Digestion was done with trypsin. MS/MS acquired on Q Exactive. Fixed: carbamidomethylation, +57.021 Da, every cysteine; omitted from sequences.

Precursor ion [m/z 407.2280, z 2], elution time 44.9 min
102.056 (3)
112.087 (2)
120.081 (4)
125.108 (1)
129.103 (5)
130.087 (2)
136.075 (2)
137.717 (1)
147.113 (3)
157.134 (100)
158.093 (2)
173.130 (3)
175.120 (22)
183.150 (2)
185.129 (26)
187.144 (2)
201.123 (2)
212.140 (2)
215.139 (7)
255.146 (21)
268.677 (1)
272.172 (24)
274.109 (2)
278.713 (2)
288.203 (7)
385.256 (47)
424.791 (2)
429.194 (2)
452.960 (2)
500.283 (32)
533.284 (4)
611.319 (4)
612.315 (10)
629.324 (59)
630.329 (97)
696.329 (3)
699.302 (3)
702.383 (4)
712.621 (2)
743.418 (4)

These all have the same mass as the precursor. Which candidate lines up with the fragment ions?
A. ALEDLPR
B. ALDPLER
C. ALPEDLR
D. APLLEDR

It's A: ALEDLPR. b and y ions matched to peaks: 7 for A, 3 for B, 4 for C and 1 for D.

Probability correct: 99%
Explained peaks:
imm(E) 102.056
imm(R-NH3) 112.087
a2 157.134
y1-NH3 158.093
y1 175.120
b2 185.129
y2-NH3 255.146
y2 272.172
y3 385.256
b4 429.194
y4 500.283
y5-H2O 611.319
y5 629.324